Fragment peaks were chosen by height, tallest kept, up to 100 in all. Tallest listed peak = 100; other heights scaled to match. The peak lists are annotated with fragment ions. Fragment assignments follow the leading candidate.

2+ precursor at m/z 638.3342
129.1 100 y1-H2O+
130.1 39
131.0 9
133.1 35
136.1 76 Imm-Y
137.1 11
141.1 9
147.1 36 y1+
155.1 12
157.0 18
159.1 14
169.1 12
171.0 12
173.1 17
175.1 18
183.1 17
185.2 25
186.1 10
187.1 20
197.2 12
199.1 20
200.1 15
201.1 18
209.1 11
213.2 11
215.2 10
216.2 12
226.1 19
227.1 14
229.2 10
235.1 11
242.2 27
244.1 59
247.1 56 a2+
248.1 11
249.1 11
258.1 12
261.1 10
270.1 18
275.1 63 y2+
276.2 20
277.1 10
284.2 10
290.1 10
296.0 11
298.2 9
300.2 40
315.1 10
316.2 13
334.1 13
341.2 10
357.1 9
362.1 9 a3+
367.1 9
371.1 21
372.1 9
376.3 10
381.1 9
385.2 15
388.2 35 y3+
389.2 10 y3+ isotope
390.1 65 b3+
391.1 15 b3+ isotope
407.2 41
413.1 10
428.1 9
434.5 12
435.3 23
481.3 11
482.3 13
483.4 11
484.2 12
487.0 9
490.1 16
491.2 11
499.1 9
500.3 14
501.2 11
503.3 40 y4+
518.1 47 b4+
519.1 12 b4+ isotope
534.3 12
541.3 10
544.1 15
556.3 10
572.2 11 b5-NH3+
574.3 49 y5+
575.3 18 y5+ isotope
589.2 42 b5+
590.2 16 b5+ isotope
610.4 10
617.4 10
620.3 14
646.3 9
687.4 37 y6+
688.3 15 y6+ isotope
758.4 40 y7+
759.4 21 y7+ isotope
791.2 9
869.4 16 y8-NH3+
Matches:
* (-18.01)-EYDQALADLKK (99%)
Modifications: dehydration on the N-terminus; Chemical formula: C57H90N14O19; Mass error: +2.5 ppm; Backbone bonds with an ion: 8 of 10; From protein: Peptidyl-prolyl cis-trans isomerase D (Ppid, Q9CR16); Position in protein: 322-332; Measured neutral mass: 1274.654 Da

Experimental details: Derived from Mus musculus. Experimental condition: material: spinal cord lysate; extract: SDS-PAGE gel slice, in-gel trypsin digest. The mass spectrometer was Orbitrap Fusion Lumos. Fragment m/z values are accurate only to about 0.5.